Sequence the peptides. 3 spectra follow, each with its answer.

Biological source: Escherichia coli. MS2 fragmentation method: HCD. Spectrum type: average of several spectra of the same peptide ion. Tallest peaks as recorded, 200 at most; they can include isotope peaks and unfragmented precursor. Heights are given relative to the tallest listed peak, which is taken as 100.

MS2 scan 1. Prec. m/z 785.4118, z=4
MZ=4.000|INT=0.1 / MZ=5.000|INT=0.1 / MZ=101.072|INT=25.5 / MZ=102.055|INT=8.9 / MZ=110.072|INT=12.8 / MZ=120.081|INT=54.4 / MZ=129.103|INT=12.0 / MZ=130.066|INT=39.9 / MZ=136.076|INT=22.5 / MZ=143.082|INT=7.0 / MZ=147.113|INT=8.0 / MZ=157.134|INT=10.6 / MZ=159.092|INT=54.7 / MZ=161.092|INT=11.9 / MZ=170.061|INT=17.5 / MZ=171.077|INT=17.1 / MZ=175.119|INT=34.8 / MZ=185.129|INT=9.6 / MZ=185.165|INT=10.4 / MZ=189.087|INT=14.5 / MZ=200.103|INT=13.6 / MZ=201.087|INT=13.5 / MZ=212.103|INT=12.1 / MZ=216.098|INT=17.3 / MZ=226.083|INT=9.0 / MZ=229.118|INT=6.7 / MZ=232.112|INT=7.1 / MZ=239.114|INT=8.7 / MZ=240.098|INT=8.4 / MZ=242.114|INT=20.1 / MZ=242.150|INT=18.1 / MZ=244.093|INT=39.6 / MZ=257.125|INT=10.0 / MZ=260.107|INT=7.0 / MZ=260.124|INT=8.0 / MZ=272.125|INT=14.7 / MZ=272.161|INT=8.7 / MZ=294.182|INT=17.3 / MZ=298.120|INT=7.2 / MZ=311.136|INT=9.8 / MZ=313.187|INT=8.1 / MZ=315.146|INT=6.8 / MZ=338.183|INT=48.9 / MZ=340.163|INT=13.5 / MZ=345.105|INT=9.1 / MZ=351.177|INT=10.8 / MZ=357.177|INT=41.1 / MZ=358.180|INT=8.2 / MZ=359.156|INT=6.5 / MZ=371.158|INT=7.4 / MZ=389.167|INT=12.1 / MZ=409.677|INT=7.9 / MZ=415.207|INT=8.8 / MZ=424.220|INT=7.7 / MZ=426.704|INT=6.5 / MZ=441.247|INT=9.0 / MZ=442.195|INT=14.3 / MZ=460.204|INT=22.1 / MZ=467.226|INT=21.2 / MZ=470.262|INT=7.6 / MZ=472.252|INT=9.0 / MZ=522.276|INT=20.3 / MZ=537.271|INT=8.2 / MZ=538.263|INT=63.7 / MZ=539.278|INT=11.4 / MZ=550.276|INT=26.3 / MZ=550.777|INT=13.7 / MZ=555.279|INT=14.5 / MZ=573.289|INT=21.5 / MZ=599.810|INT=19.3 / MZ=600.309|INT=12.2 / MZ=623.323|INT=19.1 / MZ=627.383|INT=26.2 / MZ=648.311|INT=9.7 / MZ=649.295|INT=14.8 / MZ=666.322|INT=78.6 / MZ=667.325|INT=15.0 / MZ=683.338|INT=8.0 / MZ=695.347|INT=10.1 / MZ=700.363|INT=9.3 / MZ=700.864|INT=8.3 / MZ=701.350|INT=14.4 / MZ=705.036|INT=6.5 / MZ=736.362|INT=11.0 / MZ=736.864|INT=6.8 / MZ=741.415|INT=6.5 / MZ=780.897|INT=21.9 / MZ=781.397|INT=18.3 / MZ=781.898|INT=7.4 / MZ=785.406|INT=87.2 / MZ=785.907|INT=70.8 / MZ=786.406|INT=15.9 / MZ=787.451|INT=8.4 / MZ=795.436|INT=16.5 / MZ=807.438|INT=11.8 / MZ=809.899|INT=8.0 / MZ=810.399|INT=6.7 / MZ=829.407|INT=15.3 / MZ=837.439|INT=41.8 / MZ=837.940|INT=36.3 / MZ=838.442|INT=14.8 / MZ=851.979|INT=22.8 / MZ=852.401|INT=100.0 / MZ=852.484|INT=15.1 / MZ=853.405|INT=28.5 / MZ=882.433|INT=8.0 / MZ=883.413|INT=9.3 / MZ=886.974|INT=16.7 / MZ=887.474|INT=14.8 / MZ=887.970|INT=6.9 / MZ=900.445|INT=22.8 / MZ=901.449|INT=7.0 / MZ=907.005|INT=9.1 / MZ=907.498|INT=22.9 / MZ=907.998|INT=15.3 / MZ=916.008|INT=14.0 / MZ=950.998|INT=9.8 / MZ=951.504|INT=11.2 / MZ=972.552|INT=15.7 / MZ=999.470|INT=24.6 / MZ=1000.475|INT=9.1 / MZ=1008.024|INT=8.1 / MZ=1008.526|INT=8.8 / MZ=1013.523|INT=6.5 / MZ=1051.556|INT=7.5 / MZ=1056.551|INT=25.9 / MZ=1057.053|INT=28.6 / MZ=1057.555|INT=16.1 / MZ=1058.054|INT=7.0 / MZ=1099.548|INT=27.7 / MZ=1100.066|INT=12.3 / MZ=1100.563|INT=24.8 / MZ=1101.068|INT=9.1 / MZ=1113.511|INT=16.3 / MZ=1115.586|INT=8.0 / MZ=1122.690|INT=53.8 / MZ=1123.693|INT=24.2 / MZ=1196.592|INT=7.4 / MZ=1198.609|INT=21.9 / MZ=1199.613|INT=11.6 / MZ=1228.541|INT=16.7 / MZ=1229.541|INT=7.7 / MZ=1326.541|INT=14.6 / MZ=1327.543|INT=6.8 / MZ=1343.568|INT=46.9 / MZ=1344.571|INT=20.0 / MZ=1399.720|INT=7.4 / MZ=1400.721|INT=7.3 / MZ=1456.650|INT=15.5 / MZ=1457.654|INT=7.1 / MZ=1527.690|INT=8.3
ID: NELLSLAAQSPNQVIGVRPNGLEDTPMFK - secure, 99%
Theoretical neutral mass: 3137.6179 Da | Order taken from the database: N1-E2, S5-A7, A8-Q9, G16-D24, P26-M27
What each peak is: 101.07 = imm Q; 102.06 = imm E; 120.08 = imm F; 129.10 = y1-H2O; 147.11 = y1; 216.10 = a2; 226.08 = b2-H2O; 244.09 = b2; 272.16 = SLA internal; 294.18 = y2; 340.16 = PNQ internal; 357.18 = b3; 358.18 = b3 iso1; 470.26 = b4; 522.28 = y4; 539.28 = b5-H2O; 623.32 = y5; 741.42 = b7; 780.90 = y14++; 781.40 = y14++ iso1; 781.90 = y14++ iso2; 785.41 = parent++++; 837.44 = y15++; 837.94 = y15++ iso1; 838.44 = y15++ iso2; 886.97 = y16++; 887.47 = y16++ iso1; 887.97 = y16++ iso2; 951.00 = y17++; 951.50 = y17++ iso1; 1008.02 = y18++; 1008.53 = y18++ iso1; 1056.55 = y19++; 1057.05 = y19++ iso1; 1057.56 = y19++ iso2; 1058.05 = y19++ iso3; 1100.07 = y20++; 1100.56 = y20++ iso1; 1101.07 = y20++ iso2

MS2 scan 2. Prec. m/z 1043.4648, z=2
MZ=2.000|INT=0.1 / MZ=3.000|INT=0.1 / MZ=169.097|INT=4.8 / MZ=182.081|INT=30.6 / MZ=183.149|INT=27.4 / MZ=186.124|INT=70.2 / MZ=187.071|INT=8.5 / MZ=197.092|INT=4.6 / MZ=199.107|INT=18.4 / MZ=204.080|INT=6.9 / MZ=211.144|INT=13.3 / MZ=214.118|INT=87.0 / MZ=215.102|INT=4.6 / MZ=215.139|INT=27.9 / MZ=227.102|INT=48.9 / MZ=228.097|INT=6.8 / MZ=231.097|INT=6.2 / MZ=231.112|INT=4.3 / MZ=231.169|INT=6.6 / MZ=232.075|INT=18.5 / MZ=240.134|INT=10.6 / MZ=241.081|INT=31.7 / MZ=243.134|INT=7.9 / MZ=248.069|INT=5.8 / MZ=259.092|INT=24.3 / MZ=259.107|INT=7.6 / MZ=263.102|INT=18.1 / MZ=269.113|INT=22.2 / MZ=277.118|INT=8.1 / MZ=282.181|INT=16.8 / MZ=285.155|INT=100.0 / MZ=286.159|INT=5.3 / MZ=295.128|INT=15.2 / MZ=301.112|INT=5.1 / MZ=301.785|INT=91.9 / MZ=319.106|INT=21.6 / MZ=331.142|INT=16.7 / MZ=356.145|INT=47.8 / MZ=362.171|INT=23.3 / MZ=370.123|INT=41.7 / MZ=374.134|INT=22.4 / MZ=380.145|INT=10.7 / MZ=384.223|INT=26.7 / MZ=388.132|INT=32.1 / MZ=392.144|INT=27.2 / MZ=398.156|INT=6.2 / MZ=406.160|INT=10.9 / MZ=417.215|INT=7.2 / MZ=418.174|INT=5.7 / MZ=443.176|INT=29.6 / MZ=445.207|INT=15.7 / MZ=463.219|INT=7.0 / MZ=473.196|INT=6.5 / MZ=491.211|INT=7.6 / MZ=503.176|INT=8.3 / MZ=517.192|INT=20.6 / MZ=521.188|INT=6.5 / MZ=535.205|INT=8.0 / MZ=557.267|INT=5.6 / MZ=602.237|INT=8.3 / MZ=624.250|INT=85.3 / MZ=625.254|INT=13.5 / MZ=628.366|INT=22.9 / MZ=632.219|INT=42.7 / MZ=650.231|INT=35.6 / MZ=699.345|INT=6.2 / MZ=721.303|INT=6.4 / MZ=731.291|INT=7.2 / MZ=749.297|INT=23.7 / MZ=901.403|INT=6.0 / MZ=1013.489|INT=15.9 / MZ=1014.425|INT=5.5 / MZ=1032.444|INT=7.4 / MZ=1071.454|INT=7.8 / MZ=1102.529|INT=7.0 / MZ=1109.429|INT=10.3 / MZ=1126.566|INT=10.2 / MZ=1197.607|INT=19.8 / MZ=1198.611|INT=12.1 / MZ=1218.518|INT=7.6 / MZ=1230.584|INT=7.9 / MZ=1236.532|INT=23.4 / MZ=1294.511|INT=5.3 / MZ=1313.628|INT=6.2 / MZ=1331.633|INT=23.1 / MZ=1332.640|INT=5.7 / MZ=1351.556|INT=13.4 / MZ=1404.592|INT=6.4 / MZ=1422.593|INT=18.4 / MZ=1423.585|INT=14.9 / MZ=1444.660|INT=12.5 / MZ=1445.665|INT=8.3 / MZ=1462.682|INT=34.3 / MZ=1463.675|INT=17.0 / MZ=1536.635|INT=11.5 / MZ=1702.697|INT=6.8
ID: NVAVFDTAFHQTMPEESY - secure, 99%
Theoretical neutral mass: 2084.9150 Da | Protein: Acetate kinase (ackA, P0A6A3) | Order taken from the database: N1-V2, F5-H10, P14-E15
What each peak is: 182.08 = y1; 186.12 = a2; 197.09 = b2-NH3; 214.12 = b2; 269.11 = y2; 285.16 = b3; 286.16 = b3 iso1; 356.15 = PEE internal; 362.17 = VFD internal; 380.15 = y3-H2O; 384.22 = b4; 398.16 = y3; 443.18 = PEES internal; 463.22 = VFDT internal; 624.25 = y5; 625.25 = y5 iso1; 1102.53 = b10; 1230.58 = b11; 1313.63 = b12-H2O; 1331.63 = b12; 1332.64 = b12 iso1; 1422.59 = y12-H2O; 1423.59 = y12-H2O iso1; 1444.66 = b13-H2O; 1445.67 = b13-H2O iso1; 1462.68 = b13; 1463.68 = b13 iso1; 1702.70 = y14

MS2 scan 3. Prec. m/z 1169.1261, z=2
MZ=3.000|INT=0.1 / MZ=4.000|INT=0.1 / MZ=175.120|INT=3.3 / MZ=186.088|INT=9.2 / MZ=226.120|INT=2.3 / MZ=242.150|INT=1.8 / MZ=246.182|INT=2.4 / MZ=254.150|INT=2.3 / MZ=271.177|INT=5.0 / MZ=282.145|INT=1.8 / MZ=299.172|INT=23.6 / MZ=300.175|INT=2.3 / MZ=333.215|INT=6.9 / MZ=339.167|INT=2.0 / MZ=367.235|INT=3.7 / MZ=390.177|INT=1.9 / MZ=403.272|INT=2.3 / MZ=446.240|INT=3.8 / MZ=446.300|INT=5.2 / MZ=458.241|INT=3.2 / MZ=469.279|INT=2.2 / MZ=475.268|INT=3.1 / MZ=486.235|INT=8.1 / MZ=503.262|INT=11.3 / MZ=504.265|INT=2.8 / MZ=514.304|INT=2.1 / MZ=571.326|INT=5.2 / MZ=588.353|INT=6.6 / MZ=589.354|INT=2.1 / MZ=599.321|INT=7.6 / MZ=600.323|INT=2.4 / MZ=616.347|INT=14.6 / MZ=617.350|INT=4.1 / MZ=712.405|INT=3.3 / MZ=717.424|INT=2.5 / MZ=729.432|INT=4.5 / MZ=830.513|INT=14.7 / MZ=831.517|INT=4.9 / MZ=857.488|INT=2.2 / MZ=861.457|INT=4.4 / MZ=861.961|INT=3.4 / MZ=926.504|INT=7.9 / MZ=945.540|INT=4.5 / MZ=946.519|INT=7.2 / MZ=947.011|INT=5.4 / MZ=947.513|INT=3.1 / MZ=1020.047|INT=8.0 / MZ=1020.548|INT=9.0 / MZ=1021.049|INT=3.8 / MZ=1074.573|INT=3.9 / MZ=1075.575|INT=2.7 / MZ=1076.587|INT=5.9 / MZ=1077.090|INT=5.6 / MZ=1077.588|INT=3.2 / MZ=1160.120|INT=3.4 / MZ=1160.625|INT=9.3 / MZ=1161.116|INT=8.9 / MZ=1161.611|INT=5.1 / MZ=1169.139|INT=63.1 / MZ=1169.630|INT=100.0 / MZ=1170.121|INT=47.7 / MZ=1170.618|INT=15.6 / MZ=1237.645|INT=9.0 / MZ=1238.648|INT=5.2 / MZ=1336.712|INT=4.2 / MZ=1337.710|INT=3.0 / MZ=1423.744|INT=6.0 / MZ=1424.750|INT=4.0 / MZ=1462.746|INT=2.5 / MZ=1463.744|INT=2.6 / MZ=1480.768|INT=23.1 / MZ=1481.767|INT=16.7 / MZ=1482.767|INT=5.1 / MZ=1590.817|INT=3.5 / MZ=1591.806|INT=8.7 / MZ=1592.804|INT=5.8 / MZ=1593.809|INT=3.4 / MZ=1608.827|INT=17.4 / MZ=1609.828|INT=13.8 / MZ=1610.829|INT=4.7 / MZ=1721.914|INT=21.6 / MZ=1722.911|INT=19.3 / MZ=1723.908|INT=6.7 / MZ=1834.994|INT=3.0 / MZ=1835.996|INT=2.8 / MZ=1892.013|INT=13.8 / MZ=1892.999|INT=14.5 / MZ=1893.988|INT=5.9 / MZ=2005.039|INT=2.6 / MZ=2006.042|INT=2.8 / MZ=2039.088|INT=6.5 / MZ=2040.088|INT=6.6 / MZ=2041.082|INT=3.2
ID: NALFGIIQGSVYEDLRDISVK - secure, 99%
Theoretical neutral mass: 2336.2376 Da | Protein: Queuine tRNA-ribosyltransferase (tgt, P0A847) | Order taken from the database: N1-A2, R16-D17, V20-K21
What each peak is: 186.09 = b2; 242.15 = IQ internal; 246.18 = y2; 271.18 = a3; 282.15 = b3-NH3; 299.17 = b3; 300.18 = b3 iso1; 333.22 = y3; 446.24 = b4; 446.30 = y4; 475.27 = a5; 486.24 = b5-NH3; 503.26 = b5; 504.27 = b5 iso1; 588.35 = a6; 589.35 = a6 iso1; 599.32 = b6-NH3; 600.32 = b6-NH3 iso1; 616.35 = b6; 617.35 = b6 iso1; 712.41 = b7-NH3; 717.42 = y6; 729.43 = b7; 830.51 = y7; 831.52 = y7 iso1; 857.49 = b8; 861.46 = y15++; 861.96 = y15++ iso1; 945.54 = y8; 946.52 = y17++; 947.01 = y17++ iso1; 947.51 = y17++ iso2; 1020.05 = y18++; 1020.55 = y18++ iso1; 1021.05 = y18++ iso2; 1074.57 = y9; 1075.58 = y9 iso1; 1076.59 = y19++; 1077.09 = y19++ iso1; 1077.59 = y19++ iso2; 1160.12 = parent-H2O++; 1160.63 = parent-NH3++; 1161.12 = parent-NH3++ iso1; 1161.61 = parent-NH3++ iso2; 1169.14 = parent++; 1169.63 = parent++ iso1; 1170.12 = parent++ iso2; 1170.62 = parent++ iso3; 1237.65 = y10; 1238.65 = y10 iso1; 1336.71 = y11; 1337.71 = y11 iso1; 1423.74 = y12; 1424.75 = y12 iso1; 1462.75 = y13-H2O; 1463.74 = y13-NH3; 1480.77 = y13; 1481.77 = y13 iso1; 1482.77 = y13 iso2; 1590.82 = y14-H2O; 1591.81 = y14-NH3; 1592.80 = y14-NH3 iso1; 1593.81 = y14-NH3 iso2; 1608.83 = y14; 1609.83 = y14 iso1; 1610.83 = y14 iso2; 1721.91 = y15; 1722.91 = y15 iso1; 1723.91 = y15 iso2; 1834.99 = y16; 1836.00 = y16 iso1; 2005.04 = b18; 2006.04 = b18 iso1; 2039.09 = y18; 2040.09 = y18 iso1; 2041.08 = y18 iso2